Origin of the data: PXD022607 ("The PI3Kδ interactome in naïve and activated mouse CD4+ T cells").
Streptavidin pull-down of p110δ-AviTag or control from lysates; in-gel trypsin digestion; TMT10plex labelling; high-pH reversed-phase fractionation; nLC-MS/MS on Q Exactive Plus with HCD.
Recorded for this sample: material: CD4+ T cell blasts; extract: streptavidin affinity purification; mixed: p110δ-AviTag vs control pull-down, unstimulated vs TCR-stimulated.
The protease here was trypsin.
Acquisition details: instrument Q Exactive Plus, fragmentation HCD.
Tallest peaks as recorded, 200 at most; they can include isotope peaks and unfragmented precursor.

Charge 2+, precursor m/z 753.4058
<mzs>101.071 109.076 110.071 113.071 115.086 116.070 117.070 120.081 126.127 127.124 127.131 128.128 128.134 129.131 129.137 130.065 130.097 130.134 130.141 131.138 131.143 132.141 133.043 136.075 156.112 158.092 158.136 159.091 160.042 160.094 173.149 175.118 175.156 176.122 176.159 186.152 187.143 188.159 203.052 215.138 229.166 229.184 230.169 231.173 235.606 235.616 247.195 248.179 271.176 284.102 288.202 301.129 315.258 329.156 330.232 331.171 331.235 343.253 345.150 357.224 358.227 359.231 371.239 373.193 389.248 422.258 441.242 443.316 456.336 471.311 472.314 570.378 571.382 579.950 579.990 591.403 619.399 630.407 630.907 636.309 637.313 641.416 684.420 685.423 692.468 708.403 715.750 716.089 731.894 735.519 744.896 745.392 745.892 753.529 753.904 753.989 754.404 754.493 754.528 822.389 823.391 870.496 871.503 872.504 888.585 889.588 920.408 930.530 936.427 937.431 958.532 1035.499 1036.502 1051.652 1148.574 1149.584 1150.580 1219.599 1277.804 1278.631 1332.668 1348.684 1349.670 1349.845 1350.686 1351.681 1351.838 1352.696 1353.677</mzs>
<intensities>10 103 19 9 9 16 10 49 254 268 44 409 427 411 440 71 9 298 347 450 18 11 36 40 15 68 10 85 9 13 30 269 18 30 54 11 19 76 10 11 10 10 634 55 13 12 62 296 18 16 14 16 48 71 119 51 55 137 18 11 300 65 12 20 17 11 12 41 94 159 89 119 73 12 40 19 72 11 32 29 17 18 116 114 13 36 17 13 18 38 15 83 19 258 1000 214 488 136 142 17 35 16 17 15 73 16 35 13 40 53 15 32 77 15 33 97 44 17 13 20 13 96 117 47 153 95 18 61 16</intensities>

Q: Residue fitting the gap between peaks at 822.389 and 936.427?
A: With a residue mass of 114.043, asparagine (N) matches the gap of 114.038.

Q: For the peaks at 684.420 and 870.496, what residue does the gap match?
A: The gap comes to 186.076. The residue that fits is tryptophan (W), residue mass 186.079.

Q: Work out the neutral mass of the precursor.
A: In daltons, 1504.797, from (m/z − 1.00728) × 2.

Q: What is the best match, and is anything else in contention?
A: [TMT6plex]-QLVNWSC[Carbamidomethyl]TLR [99%]

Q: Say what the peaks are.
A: y1 175.118, y2 288.202, y3 389.248, y5 636.309, y6 822.389, y7 936.427, y8 1035.499, y9 1148.574, b1 358.227, b2 471.311, b3 570.378, b4 684.420, b5 870.496, y1-NH3 158.092, y2-NH3 271.176, y3-H2O 371.239, a1 330.232, a2 443.316, precursor-NH3 2+ 744.896, imm(Q) 101.071, imm(C(cam)) 133.043, imm(W) 159.091, tag ion 230.169, tag reporter 126.127, tag reporter 127.124, tag reporter 127.131, tag reporter 128.128, tag reporter 128.134, tag reporter 129.131, tag reporter 129.137, tag reporter 130.134, tag reporter 130.141, tag reporter 131.138, tag reporter 131.143, tag reporter isotope 132.141, imm(W) isotope 160.094, y1 isotope 176.122, tag ion isotope 231.173, a1 isotope 331.235, b1 isotope 359.231, b2 isotope 472.314, b3 isotope 571.382, y5 isotope 637.313, b5 isotope 871.503, b5 2nd isotope 872.504

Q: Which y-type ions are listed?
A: y1, y2, y3, y5, y6, y7, y8 and y9.

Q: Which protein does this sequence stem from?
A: Valine--tRNA ligase, mitochondrial (Vars2, Q3U2A8), residues 275 to 284.

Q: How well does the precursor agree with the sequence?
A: m/z (calc) = 753.4084; error = -3.5 ppm.

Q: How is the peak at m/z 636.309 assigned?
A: The signal at m/z 636.309 is annotated y5: the last 5 residues (SCTLR), charge 1+.